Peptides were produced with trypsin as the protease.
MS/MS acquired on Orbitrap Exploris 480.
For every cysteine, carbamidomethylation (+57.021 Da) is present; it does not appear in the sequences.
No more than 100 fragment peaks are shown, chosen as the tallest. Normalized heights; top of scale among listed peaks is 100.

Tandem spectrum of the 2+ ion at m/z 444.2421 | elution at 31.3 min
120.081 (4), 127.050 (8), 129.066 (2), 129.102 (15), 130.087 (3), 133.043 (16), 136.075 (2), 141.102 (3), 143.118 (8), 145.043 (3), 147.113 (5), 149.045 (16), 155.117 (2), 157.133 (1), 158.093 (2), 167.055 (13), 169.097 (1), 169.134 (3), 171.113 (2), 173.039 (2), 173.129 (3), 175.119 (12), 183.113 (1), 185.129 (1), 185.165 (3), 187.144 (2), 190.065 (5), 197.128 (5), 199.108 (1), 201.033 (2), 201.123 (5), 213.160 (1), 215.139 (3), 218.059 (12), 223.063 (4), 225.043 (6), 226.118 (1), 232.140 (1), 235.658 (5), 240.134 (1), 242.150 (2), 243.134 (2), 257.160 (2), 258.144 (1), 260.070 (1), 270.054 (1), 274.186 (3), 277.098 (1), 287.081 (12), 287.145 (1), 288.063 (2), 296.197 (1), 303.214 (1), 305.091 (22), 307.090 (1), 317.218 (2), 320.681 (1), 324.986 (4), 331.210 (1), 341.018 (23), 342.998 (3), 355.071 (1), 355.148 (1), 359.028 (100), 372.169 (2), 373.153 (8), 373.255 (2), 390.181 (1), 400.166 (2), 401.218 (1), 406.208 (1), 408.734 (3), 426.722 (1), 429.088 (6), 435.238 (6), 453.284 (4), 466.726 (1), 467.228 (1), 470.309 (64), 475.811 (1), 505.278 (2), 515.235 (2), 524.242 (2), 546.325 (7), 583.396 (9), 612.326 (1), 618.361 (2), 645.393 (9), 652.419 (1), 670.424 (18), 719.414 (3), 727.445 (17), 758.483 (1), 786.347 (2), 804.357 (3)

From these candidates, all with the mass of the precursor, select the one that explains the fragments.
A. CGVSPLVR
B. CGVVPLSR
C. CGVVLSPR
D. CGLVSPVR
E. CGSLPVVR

Answer: E (CGSLPVVR).

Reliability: confident
Peak assignments: 133.043 -> a1; 158.093 -> y1-NH3; 175.119 -> y1; 190.065 -> a2; 218.059 -> b2; 235.658 -> y4++; 240.134 -> internal GSL-H2O; 257.160 -> y2-NH3; 258.144 -> internal GSL; 274.186 -> y2; 277.098 -> a3; 287.081 -> b3-H2O; 296.197 -> internal PVV; 305.091 -> b3; 373.255 -> y3; 400.166 -> b4-H2O; 435.238 -> precursor-H2O++; 453.284 -> y4-NH3; 470.309 -> y4; 583.396 -> y5; 652.419 -> y6-H2O; 670.424 -> y6; 727.445 -> y7